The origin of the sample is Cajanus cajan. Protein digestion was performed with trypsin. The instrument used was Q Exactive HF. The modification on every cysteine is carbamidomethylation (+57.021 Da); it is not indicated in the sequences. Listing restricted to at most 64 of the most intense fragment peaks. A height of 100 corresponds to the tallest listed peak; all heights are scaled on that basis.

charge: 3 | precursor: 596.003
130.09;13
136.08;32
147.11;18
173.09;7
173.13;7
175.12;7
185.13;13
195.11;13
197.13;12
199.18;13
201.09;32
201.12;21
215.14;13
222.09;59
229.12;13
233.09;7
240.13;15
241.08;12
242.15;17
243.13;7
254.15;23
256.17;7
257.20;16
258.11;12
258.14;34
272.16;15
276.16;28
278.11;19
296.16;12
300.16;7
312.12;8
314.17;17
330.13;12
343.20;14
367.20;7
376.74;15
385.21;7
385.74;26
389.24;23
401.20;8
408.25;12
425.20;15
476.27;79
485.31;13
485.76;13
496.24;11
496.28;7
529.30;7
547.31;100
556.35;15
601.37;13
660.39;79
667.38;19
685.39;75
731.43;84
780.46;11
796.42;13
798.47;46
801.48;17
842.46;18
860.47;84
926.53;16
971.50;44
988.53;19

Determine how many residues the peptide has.
Peptide length = 16 residues.

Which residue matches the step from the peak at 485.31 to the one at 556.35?
The distance between the peaks is 71.04, which fits the residue mass of alanine (A), 71.04.

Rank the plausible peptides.
KKVEAELQEALASLEK
Confidence in the match: 99%
Close rivals: none found

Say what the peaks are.
130.09: y(1)-NH3, 147.11: y(1), 173.09: int. EA-CO, 173.13: int. SL-CO, 185.13: int. AL, 201.09: int. EA, 201.12: int. SL, 215.14: int. EL-CO, 229.12: int. VE, 242.15: int. LQ, 243.13: int. EL, 254.15: int. LAS-H2O, 256.17: int. ALA, 257.20: b(2), 258.11: int. QE, 258.14: y(2)-H2O, 272.16: int. LAS, 276.16: y(2), 296.16: int. AEL-H2O, 300.16: int. VEA, 312.12: int. EAE-H2O, 314.17: int. AEL, 330.13: int. EAE, 343.20: b(6)++, 385.21: int. EALA, 389.24: y(3), 401.20: int. ASLE, 476.27: y(4), 485.31: b(4), 485.76: y(9)-H2O++, 529.30: y(5)-H2O, 547.31: y(5), 556.35: b(5), 660.39: y(6), 667.38: b(6)-H2O, 685.39: b(6), 731.43: y(7), 780.46: b(7)-H2O, 798.47: b(7), 842.46: y(8)-H2O, 860.47: y(8), 926.53: b(8), 971.50: y(9)-NH3, 988.53: y(9)

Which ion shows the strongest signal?
Ion: y(5). m/z: 547.31. Corresponds to the last 5 residues (ASLEK), charge 1+.